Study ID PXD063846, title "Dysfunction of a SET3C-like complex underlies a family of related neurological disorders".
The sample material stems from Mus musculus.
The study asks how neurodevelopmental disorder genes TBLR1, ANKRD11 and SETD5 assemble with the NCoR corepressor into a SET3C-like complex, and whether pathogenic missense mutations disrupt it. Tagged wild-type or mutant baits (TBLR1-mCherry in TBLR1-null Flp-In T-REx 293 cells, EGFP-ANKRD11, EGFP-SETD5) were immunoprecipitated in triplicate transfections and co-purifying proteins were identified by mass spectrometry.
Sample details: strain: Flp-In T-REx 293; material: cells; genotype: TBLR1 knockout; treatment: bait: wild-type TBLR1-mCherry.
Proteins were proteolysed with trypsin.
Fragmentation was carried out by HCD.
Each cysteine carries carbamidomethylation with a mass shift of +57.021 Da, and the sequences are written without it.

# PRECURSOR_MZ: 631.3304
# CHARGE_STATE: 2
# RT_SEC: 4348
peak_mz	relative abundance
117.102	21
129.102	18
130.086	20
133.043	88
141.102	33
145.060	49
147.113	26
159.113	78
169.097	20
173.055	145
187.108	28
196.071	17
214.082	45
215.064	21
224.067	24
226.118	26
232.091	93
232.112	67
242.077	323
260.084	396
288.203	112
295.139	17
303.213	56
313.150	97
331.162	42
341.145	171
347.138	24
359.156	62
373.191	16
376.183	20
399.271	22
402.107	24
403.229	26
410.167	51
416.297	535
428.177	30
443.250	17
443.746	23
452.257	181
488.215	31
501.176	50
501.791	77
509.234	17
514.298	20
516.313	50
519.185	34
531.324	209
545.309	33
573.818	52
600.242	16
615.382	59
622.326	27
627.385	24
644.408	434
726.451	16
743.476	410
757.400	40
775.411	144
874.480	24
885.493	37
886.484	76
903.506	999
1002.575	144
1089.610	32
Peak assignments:
mz,ion
147.113,y1 +K
303.213,y2 +R
416.297,y3 +L
531.324,y4 +D
644.408,y5 +L
743.476,y6 +V
903.506,y7 +C
452.257,y7 2+
1002.575,y8 +V
501.791,y8 2+
1089.610,y9 +S
545.309,y9 2+
573.818,y10 2+ +G
173.055,b2 +DG
260.084,b3 +S
359.156,b4 +V
519.185,b5 +C
129.102,y1-H2O
130.086,y1-NH3
399.271,y3-NH3
514.298,y4-NH3
627.385,y5-NH3
726.451,y6-NH3
885.493,y7-H2O
886.484,y7-NH3
443.250,y7-H2O 2+
443.746,y7-NH3 2+
242.077,b3-H2O
341.145,b4-H2O
501.176,b5-H2O
600.242,b6-H2O
145.060,a2
232.091,a3
331.162,a4
622.326,p-H2O 2+
159.113,int. SV-CO
169.097,int. SV-H2O
187.108,int. SV
347.138,int. SVC
373.191,int. CVL
488.215,int. CVLD
133.043,imm(C(cam))
Assignment: DGSVCVLDLRK, probability 99%
Calculated monoisotopic mass: 1260.6496 Da | Precursor mass error: -2.7 ppm | Backbone bonds with an ion: 10 of 10 | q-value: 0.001 | Precursor neutral mass: 1260.646 Da | Peptide ends: one end was not made by the enzyme